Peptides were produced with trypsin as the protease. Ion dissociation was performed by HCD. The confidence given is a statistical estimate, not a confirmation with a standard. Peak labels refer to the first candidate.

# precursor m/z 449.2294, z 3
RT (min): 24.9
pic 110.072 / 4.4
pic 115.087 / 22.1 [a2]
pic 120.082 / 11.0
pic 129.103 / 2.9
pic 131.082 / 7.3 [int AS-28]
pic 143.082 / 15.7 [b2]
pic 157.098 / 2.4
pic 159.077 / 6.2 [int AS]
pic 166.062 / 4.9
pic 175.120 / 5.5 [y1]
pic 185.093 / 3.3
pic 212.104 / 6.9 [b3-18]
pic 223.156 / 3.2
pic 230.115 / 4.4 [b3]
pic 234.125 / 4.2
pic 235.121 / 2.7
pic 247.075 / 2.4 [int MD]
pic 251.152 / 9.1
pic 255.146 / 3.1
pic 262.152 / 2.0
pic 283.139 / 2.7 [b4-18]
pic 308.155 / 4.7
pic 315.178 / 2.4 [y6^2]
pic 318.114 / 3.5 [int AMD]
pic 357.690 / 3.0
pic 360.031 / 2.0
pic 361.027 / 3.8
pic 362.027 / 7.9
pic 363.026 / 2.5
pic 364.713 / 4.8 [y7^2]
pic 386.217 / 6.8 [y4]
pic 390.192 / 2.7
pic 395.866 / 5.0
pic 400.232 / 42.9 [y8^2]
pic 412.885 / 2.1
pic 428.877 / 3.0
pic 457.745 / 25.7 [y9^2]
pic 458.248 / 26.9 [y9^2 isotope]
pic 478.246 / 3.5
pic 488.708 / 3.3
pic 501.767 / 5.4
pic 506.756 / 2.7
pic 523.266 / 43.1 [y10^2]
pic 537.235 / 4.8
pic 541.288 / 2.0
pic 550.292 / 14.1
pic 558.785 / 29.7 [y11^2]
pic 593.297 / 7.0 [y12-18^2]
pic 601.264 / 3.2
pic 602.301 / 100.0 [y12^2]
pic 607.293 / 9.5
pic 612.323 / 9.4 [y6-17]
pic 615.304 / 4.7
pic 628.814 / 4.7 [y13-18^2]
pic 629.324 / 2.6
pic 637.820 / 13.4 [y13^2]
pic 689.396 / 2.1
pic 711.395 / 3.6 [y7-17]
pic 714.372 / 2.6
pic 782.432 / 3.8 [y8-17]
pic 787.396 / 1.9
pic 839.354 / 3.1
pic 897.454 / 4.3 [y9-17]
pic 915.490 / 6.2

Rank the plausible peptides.
1. AASAMDAVSRGPGR, probability 99%